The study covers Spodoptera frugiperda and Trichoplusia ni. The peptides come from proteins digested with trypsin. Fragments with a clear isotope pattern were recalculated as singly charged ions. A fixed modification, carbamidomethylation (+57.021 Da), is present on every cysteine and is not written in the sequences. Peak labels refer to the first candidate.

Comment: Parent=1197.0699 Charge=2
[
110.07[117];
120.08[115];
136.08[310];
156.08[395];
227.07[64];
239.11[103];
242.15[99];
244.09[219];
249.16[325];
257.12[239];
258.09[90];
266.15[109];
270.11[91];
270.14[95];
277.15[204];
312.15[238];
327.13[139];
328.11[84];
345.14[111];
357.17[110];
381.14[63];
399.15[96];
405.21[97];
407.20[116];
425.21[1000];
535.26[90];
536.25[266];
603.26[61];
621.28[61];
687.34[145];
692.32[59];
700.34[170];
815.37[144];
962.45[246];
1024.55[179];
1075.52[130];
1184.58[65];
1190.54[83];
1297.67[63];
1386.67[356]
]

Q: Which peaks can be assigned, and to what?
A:
- immonium H, 110.07
- immonium F, 120.08
- immonium Y, 136.08
- y1, 156.08
- y2-H2O, 239.11
- int LQ, 242.15
- int QD, 244.09
- a2, 249.16
- y2, 257.12
- int PAT, 270.14
- b2, 277.15
- int PVD, 312.15
- int QDT-H2O, 327.13
- int QDT, 345.14
- b3, 405.21
- y4-H2O, 407.20
- y4, 425.21
- y5-H2O, 535.26
- y5-NH3, 536.25
- b5, 621.28
- b6, 692.32
- y6, 700.34
- y7, 815.37
- y9, 1075.52
- y10, 1190.54
- y12, 1386.67

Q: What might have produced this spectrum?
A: YLQDTASDLPVDLFDFQPATH (prob. 99%)

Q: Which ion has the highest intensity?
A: The m/z 425.21 peak is y4, meaning the last 4 residues (PATH), charge 1+.

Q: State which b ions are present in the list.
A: b2, b3, b5 and b6.